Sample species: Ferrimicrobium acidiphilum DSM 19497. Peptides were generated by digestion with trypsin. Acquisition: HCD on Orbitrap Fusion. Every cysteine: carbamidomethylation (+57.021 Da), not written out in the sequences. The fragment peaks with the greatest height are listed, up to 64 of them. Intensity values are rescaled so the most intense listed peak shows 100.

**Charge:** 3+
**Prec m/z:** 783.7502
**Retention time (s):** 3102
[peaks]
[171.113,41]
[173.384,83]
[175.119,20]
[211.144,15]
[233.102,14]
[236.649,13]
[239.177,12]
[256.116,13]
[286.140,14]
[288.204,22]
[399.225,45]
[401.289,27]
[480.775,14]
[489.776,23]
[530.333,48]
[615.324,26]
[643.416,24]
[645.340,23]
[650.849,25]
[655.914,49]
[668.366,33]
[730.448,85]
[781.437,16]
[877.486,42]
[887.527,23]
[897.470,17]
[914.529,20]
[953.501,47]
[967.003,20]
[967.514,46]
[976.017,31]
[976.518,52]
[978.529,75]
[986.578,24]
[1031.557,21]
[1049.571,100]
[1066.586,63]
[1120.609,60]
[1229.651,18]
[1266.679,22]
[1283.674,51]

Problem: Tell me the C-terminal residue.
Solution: Arginine [R].

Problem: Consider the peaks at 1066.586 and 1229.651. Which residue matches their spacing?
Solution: Spacing 163.065 -> tyrosine (Y), residue mass 163.063.

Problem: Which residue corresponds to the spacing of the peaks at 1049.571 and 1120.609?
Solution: Gap 71.038: alanine (A), residue mass 71.037.

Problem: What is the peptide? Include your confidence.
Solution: VALDPATLDGIYAATM(+15.99)SIELLR, probability 0.99

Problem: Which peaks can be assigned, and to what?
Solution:
y1 +R	175.119
y2 +L	288.204
y3 +L	401.289
y4 +E	530.333
y5 +I	643.416
y6 +S	730.448
y7 +M(+15.99)	877.486
y8 +T	978.529
y8++	489.776
y9 +A	1049.571
y10 +A	1120.609
y11 +Y	1283.674
y18++	976.017
b2 +VA	171.113
b4 +LD	399.225
b7 +PAT	668.366
b10 +LDG	953.501
b11 +I	1066.586
b12 +Y	1229.651
y8-CH4SO	914.529
y9-H2O	1031.557
y18-H2O++	967.003
y18-NH3++	967.514
int. LDG	286.140
y18++ isotope	976.518

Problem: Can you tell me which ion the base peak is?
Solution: The signal at m/z 1049.571 corresponds to y9, namely the last 9 residues (ATMSIELLR), charge 1+.